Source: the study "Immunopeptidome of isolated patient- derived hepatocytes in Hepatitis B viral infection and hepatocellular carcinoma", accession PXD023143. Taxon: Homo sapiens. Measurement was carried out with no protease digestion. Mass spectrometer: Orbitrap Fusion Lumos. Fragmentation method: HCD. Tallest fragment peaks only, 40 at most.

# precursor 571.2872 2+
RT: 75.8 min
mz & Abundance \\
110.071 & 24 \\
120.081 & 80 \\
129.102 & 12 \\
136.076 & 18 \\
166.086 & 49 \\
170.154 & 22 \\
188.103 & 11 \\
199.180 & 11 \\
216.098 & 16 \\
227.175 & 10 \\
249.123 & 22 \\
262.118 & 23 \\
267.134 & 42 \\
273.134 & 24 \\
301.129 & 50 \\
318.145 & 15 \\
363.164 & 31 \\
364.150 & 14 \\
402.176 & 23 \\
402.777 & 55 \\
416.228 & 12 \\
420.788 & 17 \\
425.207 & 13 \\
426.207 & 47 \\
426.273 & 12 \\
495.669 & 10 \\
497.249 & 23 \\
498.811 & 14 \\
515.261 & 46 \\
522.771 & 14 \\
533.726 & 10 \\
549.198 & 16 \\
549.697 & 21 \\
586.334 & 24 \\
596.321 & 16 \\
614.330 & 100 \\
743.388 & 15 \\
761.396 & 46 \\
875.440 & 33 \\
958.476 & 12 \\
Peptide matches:
#1 HYTIVFNTF: 99%
PTMs: none; Matched intensity: 70%; Observed mass: 1140.560 Da; Stretches of unproven order: H1-Y2
Assigned peaks: y1 166.086, y2 267.134, b2 301.129, b3 402.176, b4 515.261, b5 614.330, b6 761.396, b7 875.440, y2-18 249.123, y3-18 363.164, y3-17 364.150, b4-18 497.249, b5-18 596.321, b6-18 743.388, b8-18 958.476, a2 273.134, a5 586.334, NT-28 internal 188.103, NT internal 216.098, FN internal 262.118, immonium H 110.071, immonium F 120.081, immonium Y 136.076